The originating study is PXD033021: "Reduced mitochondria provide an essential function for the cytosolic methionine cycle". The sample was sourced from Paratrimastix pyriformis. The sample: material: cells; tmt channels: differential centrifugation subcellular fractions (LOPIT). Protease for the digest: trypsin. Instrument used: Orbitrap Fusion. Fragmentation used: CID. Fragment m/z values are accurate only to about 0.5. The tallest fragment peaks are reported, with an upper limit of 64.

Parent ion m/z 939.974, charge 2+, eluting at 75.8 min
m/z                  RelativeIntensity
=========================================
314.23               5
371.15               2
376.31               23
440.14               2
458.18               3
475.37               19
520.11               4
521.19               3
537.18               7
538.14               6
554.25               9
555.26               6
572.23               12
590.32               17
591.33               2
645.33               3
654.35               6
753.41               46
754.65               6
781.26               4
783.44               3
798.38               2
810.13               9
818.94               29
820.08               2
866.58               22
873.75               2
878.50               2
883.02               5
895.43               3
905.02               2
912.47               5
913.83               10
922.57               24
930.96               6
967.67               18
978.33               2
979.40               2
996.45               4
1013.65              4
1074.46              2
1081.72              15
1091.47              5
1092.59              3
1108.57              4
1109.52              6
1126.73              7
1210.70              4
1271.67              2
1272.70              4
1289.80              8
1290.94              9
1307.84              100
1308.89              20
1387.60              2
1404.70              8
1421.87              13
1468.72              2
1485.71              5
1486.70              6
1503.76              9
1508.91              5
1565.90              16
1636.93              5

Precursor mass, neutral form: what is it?
The neutral mass is 1877.933 Da, from (m/z − 1.00728) × 2.

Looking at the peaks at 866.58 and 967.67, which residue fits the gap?
Between the peaks lies a gap of 101.09, matching threonine (T), for which the residue mass is 101.05.

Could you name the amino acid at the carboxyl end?
Lysine (K)

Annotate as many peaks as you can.
y9 at 1307.84, y4 at 753.41, y13^2 at 818.94, y1 at 376.31, y5 at 866.58, y9 iso1 at 1308.89, y2 at 475.37, y6 at 967.67, y3 at 590.32, y12 at 1565.90, y7 at 1081.72, y10 at 1421.87, b6 at 572.23, b14 at 1503.76, b6-H2O at 554.25, y13-H2O^2 at 810.13, b13 at 1404.70, b11 at 1126.73, prec-H2O^2 at 930.96, y9^2 at 654.35, b11-NH3 at 1109.52, b14-NH3 at 1486.70, y11 at 1508.91, y14^2 at 883.02, b3 at 314.23, b14-H2O at 1485.71, y13 at 1636.93, b9 at 912.47, b10 at 1013.65, b11-H2O at 1108.57, y8 at 1210.70, b12-NH3 at 1272.70, b10-NH3 at 996.45, b9-NH3 at 895.43, y12^2 at 783.44, b5 at 458.18, b8 at 798.38, y3 iso1 at 591.33, b4 at 371.15, b12-H2O at 1271.67, b13-NH3 at 1387.60

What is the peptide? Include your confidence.
NQAGSNPENTIYDVK(tmt) (firm)

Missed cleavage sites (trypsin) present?
No site was missed.

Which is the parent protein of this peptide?
Luminal-binding protein 4 (PAPYR_3039, A0ABQ8UTB7), residues 188 to 202.

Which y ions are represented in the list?
y1, y2, y3, y4, y5, y6, y7, y8, y9, y10, y11, y12, y13 and y14.

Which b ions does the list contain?
b3, b4, b5, b6, b8, b9, b10, b11, b13 and b14.